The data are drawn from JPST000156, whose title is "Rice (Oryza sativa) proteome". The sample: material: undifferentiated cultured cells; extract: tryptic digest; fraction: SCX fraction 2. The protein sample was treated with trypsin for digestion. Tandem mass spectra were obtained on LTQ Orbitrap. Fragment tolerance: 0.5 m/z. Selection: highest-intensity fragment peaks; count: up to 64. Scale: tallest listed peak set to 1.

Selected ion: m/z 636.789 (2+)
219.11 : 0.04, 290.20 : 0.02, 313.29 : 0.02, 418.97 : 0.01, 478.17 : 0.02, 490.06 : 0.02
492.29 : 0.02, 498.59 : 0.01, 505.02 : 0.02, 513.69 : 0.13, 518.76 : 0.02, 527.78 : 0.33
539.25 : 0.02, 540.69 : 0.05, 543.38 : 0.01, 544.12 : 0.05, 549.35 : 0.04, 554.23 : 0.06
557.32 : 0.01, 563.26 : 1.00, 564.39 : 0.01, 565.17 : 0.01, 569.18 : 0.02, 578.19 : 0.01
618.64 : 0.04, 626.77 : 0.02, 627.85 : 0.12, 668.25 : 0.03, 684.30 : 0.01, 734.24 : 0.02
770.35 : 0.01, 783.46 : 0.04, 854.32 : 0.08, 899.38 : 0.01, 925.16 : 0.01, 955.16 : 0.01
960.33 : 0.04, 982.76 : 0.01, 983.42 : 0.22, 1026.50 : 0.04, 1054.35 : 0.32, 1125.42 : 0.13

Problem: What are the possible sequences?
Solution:
- VGRPEEDAEAAE (firm)

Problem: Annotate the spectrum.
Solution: y2 (219.11), b9^2+ (492.29), b10^2+ (527.78), b11^2+ (563.26), parent-18^2+ (627.85), b6 (668.25), b7 (783.46), b8 (854.32), y9 (960.33), b9 (983.42), a10 (1026.50), b10 (1054.35), b11 (1125.42)

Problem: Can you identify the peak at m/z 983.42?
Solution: m/z 983.42: b9, the first 9 residues (VGRPEEDAE), charge 1+.

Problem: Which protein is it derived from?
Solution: Os06g0719600 protein (P0541C02.38-1, Q5Z4H5), residues 477 to 488; number of other genes with the same peptide: 2.

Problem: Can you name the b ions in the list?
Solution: b6, b7, b8, b9, b10 and b11.

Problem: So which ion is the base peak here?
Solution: m/z 563.26 is labelled b11^2+, which refers to the first 11 residues (VGRPEEDAEAA), charge 2+.